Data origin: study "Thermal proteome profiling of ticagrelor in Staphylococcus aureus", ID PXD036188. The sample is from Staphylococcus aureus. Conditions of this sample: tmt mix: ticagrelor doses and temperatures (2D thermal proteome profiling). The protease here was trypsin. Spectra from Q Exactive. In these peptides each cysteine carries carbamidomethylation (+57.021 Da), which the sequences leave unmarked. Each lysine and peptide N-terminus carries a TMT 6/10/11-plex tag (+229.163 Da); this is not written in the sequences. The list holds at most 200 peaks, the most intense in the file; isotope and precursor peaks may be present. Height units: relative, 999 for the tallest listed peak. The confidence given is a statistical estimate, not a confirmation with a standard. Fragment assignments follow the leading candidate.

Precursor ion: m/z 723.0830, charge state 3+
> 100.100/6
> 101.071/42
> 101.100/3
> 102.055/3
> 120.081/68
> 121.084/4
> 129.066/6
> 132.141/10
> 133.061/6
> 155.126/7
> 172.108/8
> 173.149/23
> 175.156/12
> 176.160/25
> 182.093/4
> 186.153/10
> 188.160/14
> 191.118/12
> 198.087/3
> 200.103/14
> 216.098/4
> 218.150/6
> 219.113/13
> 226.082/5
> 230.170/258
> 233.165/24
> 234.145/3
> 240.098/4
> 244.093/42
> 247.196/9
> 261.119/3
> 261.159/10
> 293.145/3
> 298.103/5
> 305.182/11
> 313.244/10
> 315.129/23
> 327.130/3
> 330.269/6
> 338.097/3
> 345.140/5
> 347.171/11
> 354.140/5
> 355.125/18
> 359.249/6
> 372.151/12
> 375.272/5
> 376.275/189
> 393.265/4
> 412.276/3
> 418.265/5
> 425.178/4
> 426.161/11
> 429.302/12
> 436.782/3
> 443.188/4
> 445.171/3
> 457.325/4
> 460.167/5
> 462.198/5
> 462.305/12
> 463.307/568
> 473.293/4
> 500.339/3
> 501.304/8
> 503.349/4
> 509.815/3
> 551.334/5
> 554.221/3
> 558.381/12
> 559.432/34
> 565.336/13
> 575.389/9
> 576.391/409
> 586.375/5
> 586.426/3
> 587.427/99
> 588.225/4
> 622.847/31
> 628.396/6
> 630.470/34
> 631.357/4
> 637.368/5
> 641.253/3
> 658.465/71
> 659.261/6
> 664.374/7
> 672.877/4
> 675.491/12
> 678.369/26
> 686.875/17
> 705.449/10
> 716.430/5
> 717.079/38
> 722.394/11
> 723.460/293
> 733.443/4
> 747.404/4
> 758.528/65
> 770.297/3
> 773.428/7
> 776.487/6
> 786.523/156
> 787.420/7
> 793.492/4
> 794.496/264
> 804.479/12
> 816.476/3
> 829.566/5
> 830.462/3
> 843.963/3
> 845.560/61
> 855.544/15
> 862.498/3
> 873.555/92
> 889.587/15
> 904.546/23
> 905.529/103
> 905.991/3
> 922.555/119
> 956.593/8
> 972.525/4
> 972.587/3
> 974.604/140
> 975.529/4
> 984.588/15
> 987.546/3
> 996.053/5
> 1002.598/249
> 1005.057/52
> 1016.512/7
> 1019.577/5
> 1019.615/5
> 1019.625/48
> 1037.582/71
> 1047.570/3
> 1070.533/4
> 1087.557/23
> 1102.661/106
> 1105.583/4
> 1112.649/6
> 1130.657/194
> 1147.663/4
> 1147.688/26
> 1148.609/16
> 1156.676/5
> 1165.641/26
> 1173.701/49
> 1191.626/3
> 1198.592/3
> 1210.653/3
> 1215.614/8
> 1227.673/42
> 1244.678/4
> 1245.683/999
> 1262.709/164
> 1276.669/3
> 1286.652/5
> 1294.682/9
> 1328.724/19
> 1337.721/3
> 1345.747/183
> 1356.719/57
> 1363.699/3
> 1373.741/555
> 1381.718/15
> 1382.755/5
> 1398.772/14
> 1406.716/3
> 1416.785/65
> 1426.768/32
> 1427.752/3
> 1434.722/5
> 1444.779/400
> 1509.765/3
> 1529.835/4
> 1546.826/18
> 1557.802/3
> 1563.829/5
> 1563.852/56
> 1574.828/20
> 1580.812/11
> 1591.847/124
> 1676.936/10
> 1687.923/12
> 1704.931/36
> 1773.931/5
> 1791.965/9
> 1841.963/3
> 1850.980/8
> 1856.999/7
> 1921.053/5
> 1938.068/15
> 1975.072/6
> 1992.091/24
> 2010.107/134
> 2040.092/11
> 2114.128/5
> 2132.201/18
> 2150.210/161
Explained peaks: 376.275 y_1 +K, 463.307 y_2 +S, 576.391 y_3 +L, 794.496 y_5 +AF, 922.555 y_6 +Q, 1037.582 y_7 +D, 1165.641 y_8 +Q, 1294.682 y_9 +E, 1381.718 y_10 +S, 1509.765 y_11 +Q, 1580.812 y_12 +A, 587.427 b_1 +K, 658.465 b_2 +A, 786.523 b_3 +Q, 873.555 b_4 +S, 1002.598 b_5 +E, 1130.657 b_6 +Q, 1245.683 b_7 +D, 1373.741 b_8 +Q, 1444.779 b_9 +A, 1591.847 b_10 +F, 1704.931 b_11 +L, 1791.965 b_12 +S, 359.249 y_1-NH3, 558.381 y_3-H2O, 705.449 y_4-H2O, 776.487 y_5-H2O, 904.546 y_6-H2O, 905.529 y_6-NH3, 1019.577 y_7-H2O, 1148.609 y_8-NH3, 1276.669 y_9-H2O, 1363.699 y_10-H2O, 855.544 b_4-H2O, 984.588 b_5-H2O, 1112.649 b_6-H2O, 1227.673 b_7-H2O, 1356.719 b_8-NH3, 678.369 b_8-H2O²⁺, 1426.768 b_9-H2O, 1427.752 b_9-NH3, 1574.828 b_10-NH3, 787.420 b_10-H2O²⁺, 843.963 b_11-H2O²⁺, 559.432 a_1, 630.470 a_2, 758.528 a_3, 845.560 a_4, 974.604 a_5, 1102.661 a_6, 1345.747 a_8, 1416.785 a_9, 1563.852 a_10, 1676.936 a_11, 717.079 prec-H2O³⁺, 172.108 internal AQ-CO, 191.118 internal AF-CO, 198.087 internal QS-H2O, 200.103 internal AQ, 216.098 internal QS, 219.113 internal AF, 233.165 internal FL-CO, 244.093 internal QD, 261.159 internal FL, 315.129 internal DQA, 327.130 internal QSE-H2O, 345.140 internal QSE, 347.171 internal QAF, 372.151 internal QDQ, 443.188 internal QDQA, 460.167 internal SEQD, 462.198 internal DQAF, 101.071 imm. Q, 102.055 imm. E, 120.081 imm. F, 230.170 cleaved tag, 121.084 imm. F iso1
Call: KAQSEQDQAFLSK
Confidence: very high, 99%
Modified residues: only the fixed ones
Molecular formula: C87[13C]12H162N21[15N]3O29
Mass error: +0.9 ppm
Intensity explained: 79%
Cleavages seen: 12 of 12
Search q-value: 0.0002
Source protein: Uncharacterized protein SAV0968 (SAV0968, Q99VC2)
Location: 182-194
Neutral mass: 2166.227 Da